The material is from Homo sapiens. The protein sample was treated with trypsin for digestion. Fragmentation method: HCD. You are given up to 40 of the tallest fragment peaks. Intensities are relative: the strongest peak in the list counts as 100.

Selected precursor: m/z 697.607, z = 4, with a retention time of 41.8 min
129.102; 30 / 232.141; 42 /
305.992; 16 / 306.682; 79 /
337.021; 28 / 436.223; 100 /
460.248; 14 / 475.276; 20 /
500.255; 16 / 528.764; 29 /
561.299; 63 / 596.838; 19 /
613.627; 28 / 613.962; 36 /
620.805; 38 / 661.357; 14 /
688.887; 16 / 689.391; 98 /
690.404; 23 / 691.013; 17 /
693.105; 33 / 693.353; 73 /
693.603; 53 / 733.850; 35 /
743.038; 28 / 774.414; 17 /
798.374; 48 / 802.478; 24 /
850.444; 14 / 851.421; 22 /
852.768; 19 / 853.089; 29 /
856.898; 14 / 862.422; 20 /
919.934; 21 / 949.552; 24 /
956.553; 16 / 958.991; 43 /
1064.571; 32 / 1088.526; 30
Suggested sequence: RRLADSGDGAGPSPEEKDFLKTVEGR, probability 99%
Calculated mass: 2786.3947 Da | Precursor neutral mass: 2786.399 Da
Annotation:
mz,ion
436.223,b8(2+)
689.391,y6
306.682,b5(2+)
693.353,prec-NH3(4+)
561.299,y5
693.603,prec-NH3(4+) iso1
798.374,b16(2+)
958.991,y18(2+)
232.141,y2
620.805,b13(2+)
613.962,b18(3+) iso1
733.850,b15(2+)
693.105,prec-H2O(4+)
1064.571,y9
1088.526,y21(2+)
528.764,b11(2+)
743.038,b21(3+)
613.627,b18(3+)
802.478,y7
949.552,y8
919.934,b18(2+)
475.276,y8(2+)
862.422,b17(2+)
596.838,y10(2+)
852.768,b24(3+)
774.414,y13(2+)
500.255,b10(2+)
661.357,y11(2+)
460.248,y4